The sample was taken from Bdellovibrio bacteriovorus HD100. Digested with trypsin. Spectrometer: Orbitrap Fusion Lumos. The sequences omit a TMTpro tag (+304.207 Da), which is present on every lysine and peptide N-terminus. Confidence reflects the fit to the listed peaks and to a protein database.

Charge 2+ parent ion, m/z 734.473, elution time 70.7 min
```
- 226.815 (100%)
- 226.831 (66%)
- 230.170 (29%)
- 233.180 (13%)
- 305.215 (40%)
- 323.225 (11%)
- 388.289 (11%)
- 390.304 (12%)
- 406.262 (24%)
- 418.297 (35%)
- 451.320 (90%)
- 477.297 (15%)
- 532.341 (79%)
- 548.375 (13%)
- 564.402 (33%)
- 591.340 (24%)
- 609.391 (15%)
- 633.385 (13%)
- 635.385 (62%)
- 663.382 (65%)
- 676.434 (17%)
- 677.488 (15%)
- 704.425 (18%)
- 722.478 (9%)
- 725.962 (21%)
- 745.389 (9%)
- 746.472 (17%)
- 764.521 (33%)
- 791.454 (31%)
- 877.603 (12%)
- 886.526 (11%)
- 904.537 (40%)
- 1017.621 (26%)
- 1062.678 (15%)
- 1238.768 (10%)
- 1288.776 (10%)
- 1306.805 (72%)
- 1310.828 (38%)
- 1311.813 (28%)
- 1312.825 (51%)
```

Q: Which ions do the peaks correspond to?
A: y1 451.320, y2 564.402, y3 677.488, y4 764.521, y5 877.603, y7 1062.678, b1 406.262, b2 477.297, b3 591.340, b4 704.425, b5 791.454, b6 904.537, b7 1017.621, b6-H2O 886.526, prec-NH3²⁺ 725.962, cleaved tag 305.215

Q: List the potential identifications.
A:
1. TANLSLLK - 99%

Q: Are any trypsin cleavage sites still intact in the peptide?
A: The peptide contains none.

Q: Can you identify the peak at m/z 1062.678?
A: The peak at m/z 1062.678 is assigned to y7, which represents the last 7 residues (ANLSLLK), charge 1+.

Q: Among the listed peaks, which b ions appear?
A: b1, b2, b3, b4, b5, b6 and b7.

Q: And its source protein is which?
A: Thiamine transport system permease protein ThiP (thiP, Q6MQ86), residues 243 to 250.